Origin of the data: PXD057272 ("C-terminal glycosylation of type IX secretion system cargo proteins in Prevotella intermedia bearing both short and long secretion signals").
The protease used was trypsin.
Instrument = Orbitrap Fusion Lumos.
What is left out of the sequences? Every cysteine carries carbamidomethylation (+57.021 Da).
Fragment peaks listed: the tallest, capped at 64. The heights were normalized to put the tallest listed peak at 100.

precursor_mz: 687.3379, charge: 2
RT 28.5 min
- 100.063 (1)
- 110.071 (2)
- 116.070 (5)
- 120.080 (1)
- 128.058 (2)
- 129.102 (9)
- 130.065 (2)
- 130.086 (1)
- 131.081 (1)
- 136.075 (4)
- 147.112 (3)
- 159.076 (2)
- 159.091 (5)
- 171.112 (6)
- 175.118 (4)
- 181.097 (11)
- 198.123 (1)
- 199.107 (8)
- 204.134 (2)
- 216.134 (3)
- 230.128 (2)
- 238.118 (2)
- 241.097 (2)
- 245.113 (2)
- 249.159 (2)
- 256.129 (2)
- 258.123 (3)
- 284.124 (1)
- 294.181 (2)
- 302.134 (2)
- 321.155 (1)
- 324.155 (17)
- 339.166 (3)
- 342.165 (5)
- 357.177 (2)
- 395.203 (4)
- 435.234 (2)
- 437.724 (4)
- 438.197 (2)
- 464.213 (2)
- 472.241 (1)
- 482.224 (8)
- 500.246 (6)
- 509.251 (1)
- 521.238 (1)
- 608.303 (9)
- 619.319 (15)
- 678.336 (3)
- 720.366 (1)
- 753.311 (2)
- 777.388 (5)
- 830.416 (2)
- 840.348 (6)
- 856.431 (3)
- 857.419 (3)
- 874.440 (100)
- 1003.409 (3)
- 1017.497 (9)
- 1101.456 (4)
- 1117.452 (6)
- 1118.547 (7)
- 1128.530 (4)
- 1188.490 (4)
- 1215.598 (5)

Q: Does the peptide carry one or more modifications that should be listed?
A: Yes, it bears methylation on E5.

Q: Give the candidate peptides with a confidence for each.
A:
- GTPTE(+14.02)PGTPSPYR, fairly high, 90%

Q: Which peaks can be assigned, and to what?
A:
m/z 874.440: y8+
m/z 324.155: internal-PTE(+14.02)-H2O
m/z 619.319: y5+
m/z 181.097: internal-TP-H2O
m/z 1017.497: y9+
m/z 608.303: y11++
m/z 199.107: internal-TP
m/z 482.224: b5-H2O+
m/z 1118.547: y10+
m/z 171.112: internal-TP-CO
m/z 500.246: y9-H2O++
m/z 777.388: y7+
m/z 342.165: internal-PTE(+14.02)
m/z 1215.598: y11+
m/z 437.724: y8++
m/z 175.118: y1+
m/z 136.075: Y immonium
m/z 856.431: y8-H2O+
m/z 339.166: b4-H2O+
m/z 857.419: y8-NH3+
m/z 678.336: precursor-H2O++
m/z 238.118: b3-H2O+
m/z 159.076: b2+
m/z 435.234: y3+
m/z 256.129: b3+
m/z 357.177: b4+
m/z 245.113: internal-TE(+14.02)
m/z 720.366: y6+
m/z 131.081: a2+
m/z 509.251: y9++
m/z 321.155: y2-NH3+

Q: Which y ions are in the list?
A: y1, y3, y5, y6, y7, y8, y9, y10 and y11.

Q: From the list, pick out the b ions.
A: b2, b3 and b4.

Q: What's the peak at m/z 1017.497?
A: The peak at m/z 1017.497 is assigned to y9+, which represents the last 9 residues (EPGTPSPYR), charge 1+.

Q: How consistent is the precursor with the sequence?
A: The expected m/z is 687.3384, making the error -0.8 ppm.